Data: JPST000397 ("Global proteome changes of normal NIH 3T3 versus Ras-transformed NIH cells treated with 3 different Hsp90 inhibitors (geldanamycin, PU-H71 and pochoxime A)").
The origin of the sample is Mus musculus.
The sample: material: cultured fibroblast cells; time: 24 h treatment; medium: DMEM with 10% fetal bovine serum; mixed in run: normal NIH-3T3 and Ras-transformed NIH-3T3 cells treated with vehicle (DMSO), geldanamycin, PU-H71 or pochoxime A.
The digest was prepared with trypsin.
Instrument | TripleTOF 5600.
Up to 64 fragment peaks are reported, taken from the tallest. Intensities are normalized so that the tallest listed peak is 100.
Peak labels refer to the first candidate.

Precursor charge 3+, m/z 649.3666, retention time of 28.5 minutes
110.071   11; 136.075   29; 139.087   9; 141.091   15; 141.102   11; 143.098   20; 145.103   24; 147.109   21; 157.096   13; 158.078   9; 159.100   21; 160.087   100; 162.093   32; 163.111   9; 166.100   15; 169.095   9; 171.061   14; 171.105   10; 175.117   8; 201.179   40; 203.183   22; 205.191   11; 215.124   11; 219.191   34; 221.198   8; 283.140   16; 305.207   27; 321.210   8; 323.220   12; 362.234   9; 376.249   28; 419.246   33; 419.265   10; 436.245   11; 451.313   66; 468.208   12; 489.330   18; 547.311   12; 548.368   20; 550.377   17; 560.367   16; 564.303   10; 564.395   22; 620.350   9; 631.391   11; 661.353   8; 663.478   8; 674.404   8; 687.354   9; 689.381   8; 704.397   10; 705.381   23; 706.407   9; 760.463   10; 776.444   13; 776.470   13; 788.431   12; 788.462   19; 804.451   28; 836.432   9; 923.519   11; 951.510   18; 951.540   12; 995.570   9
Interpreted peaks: {"y1 +K[iTRAQ8plex]": 451.313, "y2 +V": 550.377, "y6": 995.570, "b1 +[iTRAQ8plex]-N": 419.246, "b2 +Q": 547.311, "b4 +TG": 705.381, "b5 +V": 804.451, "b6 +F": 951.510, "b4-H2O": 687.354, "a3": 620.350, "a5": 776.444, "a6": 923.519, "imm(Y)": 136.075, "whole tag": 305.207}
Likeliest peptide: [iTRAQ8plex]-NQTGVFPANYVK[iTRAQ8plex] [0.99]
Formula: C75[13C]14H140N22[15N]2O24
Theoretical neutral mass: 1945.0883 Da
Error: -5.3 ppm
Bonds covered: 7 of 11
Source protein: SH3 domain-containing protein 19 (Sh3d19, Q91X43)
Precursor neutral mass: 1945.078 Da
Order not shown by the fragments: T3-G4, P7-Y10